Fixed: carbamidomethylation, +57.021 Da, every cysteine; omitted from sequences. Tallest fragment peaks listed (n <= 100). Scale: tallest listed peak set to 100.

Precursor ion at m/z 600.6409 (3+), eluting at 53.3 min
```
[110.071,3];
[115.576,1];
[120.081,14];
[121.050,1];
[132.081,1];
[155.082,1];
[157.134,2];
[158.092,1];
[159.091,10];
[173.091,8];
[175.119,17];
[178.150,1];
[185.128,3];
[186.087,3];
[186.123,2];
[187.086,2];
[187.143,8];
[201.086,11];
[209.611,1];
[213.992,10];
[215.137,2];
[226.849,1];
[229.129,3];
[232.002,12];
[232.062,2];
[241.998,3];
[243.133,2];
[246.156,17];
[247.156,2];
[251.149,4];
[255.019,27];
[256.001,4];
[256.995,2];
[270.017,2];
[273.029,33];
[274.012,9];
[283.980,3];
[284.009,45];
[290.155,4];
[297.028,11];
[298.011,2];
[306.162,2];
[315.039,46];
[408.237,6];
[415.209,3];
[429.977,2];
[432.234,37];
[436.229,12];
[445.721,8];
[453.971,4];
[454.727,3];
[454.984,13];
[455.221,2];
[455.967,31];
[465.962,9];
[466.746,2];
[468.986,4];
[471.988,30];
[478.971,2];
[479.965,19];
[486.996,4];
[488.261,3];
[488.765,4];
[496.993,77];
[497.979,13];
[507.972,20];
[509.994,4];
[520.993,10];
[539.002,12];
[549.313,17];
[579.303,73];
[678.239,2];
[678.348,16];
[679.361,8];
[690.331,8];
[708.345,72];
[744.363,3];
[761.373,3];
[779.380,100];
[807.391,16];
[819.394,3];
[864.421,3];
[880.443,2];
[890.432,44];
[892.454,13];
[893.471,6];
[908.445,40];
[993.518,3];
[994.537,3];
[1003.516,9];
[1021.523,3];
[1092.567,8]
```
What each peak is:
mz,ion
110.071,immonium H
120.081,immonium F
157.134,internal LA-CO
158.092,a2
159.091,immonium W
173.091,internal AE-CO
175.119,y1
185.128,internal LA
186.087,b2
187.143,internal TL-CO
201.086,internal AE
209.611,b4-H2O^2
215.137,internal TL
229.129,y2-NH3
243.133,internal LE
246.156,y2
251.149,internal LH
290.155,y4^2
408.237,a4
415.209,y3-NH3
432.234,y3
436.229,b4
445.721,b8-H2O^2
454.727,b8^2
549.313,b5
579.303,y4
690.331,y5-H2O
708.345,y5
761.373,y6-H2O
779.380,y6
807.391,b7
890.432,b8-H2O
908.445,b8
993.518,y8
1003.516,b9-H2O
1021.523,b9
1092.567,b10
Possible sequences:
1. ANLHLEETLAEFWAR, probability 99%
Calculated mass: 1798.9002 Da
Matched intensity: 51%
Protein match: Glypican-1 (GPC1, P35052)
Residues: 155-169
Protein's organism: Homo sapiens
Neutral mass: 1798.901 Da

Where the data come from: Taxon: Homo sapiens. Fragmentation = HCD.